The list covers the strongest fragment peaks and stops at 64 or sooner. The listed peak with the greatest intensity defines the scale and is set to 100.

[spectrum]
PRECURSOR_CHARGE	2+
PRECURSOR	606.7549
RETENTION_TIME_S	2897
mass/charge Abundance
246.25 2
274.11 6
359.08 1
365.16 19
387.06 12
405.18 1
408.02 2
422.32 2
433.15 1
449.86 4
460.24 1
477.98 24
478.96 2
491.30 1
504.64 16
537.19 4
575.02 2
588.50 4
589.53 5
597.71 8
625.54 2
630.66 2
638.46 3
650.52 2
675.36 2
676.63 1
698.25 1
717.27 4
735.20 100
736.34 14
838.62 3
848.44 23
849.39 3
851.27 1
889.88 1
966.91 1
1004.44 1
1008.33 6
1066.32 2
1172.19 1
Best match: GFC[+57.0215]IPTDC[+57.0215]DK (99%)
Modifications: carbamidomethylation on C3 and carbamidomethylation on C8
Calculated mass: 1211.4951 Da
Precursor error: +0.1 ppm
Intensity explained: 79%
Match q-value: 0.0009
Organism: Nephila pilipes
Stretches of unproven order: G1-F2, C8-D9
Matched peaks: {"365.16": "b3", "422.32": "y3", "477.98": "b4", "478.96": "b4 M+1", "504.64": "y8++", "537.19": "y4", "597.71": "p-H2O++", "638.46": "y5", "717.27": "y6-H2O", "735.20": "y6", "736.34": "y6 M+1", "848.44": "y7", "849.39": "y7 M+1", "1008.33": "y8", "1066.32": "b9"}

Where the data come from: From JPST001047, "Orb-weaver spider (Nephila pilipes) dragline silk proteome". Material from Nephila pilipes was analysed. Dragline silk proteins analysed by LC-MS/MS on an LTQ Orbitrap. Conditions of this sample: material: dragline silk. Proteins were cut into peptides with trypsin. Run on LTQ Orbitrap. Fragment m/z values are accurate only to about 0.5.